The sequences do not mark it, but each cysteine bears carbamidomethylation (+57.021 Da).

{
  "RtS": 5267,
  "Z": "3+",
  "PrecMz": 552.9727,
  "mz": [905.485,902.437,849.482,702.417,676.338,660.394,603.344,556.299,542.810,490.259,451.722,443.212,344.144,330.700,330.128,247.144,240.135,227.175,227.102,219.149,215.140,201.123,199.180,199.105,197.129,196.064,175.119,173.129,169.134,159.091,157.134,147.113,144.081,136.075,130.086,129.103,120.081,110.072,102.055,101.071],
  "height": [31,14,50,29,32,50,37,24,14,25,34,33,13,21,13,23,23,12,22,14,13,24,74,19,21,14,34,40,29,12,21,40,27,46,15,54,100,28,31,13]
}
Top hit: ILDDVPVGTSPTTTLK
Estimated confidence: 90%
Mods: none | Chemical formula: C73H125N17O26 | Calculated mass: 1655.8982 Da | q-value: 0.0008 | Source protein: Protein RRP5 homolog (Pdcd11, Q6NS46) | Taxon: Mus musculus | Measured neutral mass: 1655.896 Da | Residues the ladder does not order: D3-V5, P6-V7, G8-S10, P11-L15
Fragment matches:
| m/z | ion |
|---|---|
| 199.18 | a2 |
| 129.10 | y1-H2O |
| 660.39 | y6 |
| 147.11 | y1 |
| 443.21 | int. LDDV |
| 905.49 | y9 |
| 556.30 | b5 |
| 330.70 | y6++ |
| 130.09 | y1-NH3 |
| 344.14 | int. LDD |
| 330.13 | int. DDV |
| 227.18 | b2 |

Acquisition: The sample originates from Mus musculus. Sample details: strain: E14 embryonic stem cells; material: nuclear extract; genotype: endogenous N-terminal FLAG-HA-tagged Kat6b; treatment: FLAG affinity purification, bait KAT6B; extract: anti-FLAG pull-down eluate, in-gel trypsin digest. Proteins were subjected to digestion with trypsin. The instrument was Orbitrap Fusion Lumos, and the fragmentation method was HCD.